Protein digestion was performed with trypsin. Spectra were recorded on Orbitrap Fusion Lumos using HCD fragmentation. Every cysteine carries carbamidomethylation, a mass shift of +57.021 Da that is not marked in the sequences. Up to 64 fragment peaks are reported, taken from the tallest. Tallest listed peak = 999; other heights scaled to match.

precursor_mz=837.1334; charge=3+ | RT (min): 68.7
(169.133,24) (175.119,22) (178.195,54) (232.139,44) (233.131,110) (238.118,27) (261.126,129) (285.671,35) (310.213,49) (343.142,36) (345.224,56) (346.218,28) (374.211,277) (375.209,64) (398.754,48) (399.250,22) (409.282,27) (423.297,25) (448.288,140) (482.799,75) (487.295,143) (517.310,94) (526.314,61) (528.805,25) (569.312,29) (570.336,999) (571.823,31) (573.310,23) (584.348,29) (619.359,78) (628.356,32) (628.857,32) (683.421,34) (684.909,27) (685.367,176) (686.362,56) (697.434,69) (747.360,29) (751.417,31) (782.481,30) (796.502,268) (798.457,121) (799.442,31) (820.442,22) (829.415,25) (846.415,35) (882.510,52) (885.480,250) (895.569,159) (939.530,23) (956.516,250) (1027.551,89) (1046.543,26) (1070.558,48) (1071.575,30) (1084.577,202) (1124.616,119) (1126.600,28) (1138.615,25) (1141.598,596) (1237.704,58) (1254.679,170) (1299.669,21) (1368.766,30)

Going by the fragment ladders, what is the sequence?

The precursor at m/z 837.1334, charge 3+, has a neutral mass of 2508.378 Da.

Reading the y ions from the C-terminus, with water plus a proton (19.018) as the start:
y1 175.119: +156.101 = R
y2 232.139: +57.020 = G
y3 345.224: +113.085 = L/I
y(n) 570.336: +225.112 = maybe P + Q; order not shown
y(n) 685.367: +115.031 = D
y(n) 885.480: +200.113 = maybe L/I + S, or T + V; order not shown
y(n) 956.516: +71.036 = A
y(n) 1027.551: +71.035 = A
y(n) 1084.577: +57.026 = G
y(n) 1141.598: +57.021 = G
y(n) 1254.679: +113.081 = L/I
Beyond the last y ion, up to the whole peptide (MH+): 1254.71 = residues not identified by this step

For the b series, read from the N-terminus and start from a proton (1.007):
b2 261.126: +260.119 = maybe L/I + M(+15.99), or P + Y; order not shown
b3 374.211: +113.085 = L/I
b4 487.295: +113.084 = L/I
b5 584.348: +97.053 = P
b6 697.434: +113.086 = L/I
b7 796.502: +99.068 = V
b8 895.569: +99.067 = V

From b 895.569, y 1254.679 and the neutral mass: 360.14 = residues not identified by this step

Result: (260.119 Da)LLPLVV(360.14 Da)LGGAA(200.113 Da)D(225.112 Da)LGR, incomplete where a mass is shown. Each L may be isoleucine.

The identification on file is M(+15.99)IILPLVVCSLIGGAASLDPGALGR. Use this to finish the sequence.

260.119 Da is M(+15.99)I, whose residues add up to 260.119.
360.14 Da is C(+57.02)SL, whose residues add up to 360.147.
200.113 Da is SL, whose residues add up to 200.116.
225.112 Da is PGA, whose residues add up to 225.111.
Calculated mass 2508.381 Da; observed 2508.378 Da.

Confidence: very high, 99%
Peak identities:
y6	570.34
y13	1141.60
b3	374.21
b7	796.50
y10	956.52
y9	885.48
y12	1084.58
y7	685.37
y14	1254.68
b8	895.57
b4	487.30
b2	261.13
b10-H2O	1124.62
a2	233.13
y11	1027.55
b6	697.43
b11-H2O	1237.70
y3	345.22
b3-CH4SO	310.21
y2	232.14
y6^2	285.67
PLVVC internal	569.31
b5	584.35
a3	346.22
PLVV internal	409.28
b4-CH4SO	423.30
y1	175.12